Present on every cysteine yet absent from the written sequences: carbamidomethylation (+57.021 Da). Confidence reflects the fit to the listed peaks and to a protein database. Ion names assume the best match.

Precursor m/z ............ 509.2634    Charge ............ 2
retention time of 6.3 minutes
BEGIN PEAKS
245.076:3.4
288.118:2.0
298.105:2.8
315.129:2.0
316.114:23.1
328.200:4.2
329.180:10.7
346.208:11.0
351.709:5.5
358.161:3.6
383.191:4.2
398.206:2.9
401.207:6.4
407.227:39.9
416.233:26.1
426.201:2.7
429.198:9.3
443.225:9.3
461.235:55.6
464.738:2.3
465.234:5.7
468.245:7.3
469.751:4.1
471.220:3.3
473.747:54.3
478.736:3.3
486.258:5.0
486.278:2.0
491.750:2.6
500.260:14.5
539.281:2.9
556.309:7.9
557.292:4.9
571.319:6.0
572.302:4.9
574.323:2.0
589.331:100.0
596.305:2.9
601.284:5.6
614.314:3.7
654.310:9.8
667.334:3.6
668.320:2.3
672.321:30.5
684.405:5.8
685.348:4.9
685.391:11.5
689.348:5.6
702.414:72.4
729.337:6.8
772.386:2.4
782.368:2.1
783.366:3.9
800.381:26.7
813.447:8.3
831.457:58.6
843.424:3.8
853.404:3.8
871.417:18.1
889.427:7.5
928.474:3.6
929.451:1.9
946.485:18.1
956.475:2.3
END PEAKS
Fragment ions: 346.208 -> y3 +QAK, 461.235 -> y4 +D, 589.331 -> y5 +K, 702.414 -> y6 +L, 351.709 -> y6(2+), 831.457 -> y7 +E, 416.233 -> y7(2+), 946.485 -> y8 +D, 473.747 -> y8(2+), 316.114 -> b3 +ADE, 429.198 -> b4 +L, 557.292 -> b5 +K, 672.321 -> b6 +D, 800.381 -> b7 +Q, 871.417 -> b8 +A, 328.200 -> y3-H2O, 329.180 -> y3-NH3, 443.225 -> y4-H2O, 571.319 -> y5-H2O, 572.302 -> y5-NH3, 684.405 -> y6-H2O, 685.391 -> y6-NH3, 813.447 -> y7-H2O, 407.227 -> y7-H2O(2+), 928.474 -> y8-H2O, 929.451 -> y8-NH3, 464.738 -> y8-H2O(2+), 465.234 -> y8-NH3(2+), 298.105 -> b3-H2O, 539.281 -> b5-H2O, 654.310 -> b6-H2O, 782.368 -> b7-H2O, 853.404 -> b8-H2O, 288.118 -> a3, 401.207 -> a4, 772.386 -> a7, 843.424 -> a8, 500.260 -> p-H2O(2+), 245.076 -> int DE, 315.129 -> int DQA, 358.161 -> int DEL, 486.258 -> int DELK
Interpretation: ADELKDQAK (firm)
Matched intensity: 88%; Cleavages seen: 8 of 8; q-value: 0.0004; From protein: CsbD-like domain-containing protein (DAPK24_051440, A0AAV5RBC2); Precursor neutral mass: 1016.512 Da

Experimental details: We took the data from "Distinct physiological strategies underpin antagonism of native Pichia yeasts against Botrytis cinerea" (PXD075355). The study covers Pichia kudriavzevii and Pichia kluyveri. Recorded for this sample: material: cells from culture; treatment: mono-culture. The enzyme used for digestion was trypsin. What were the spectra measured on? timsTOF Pro.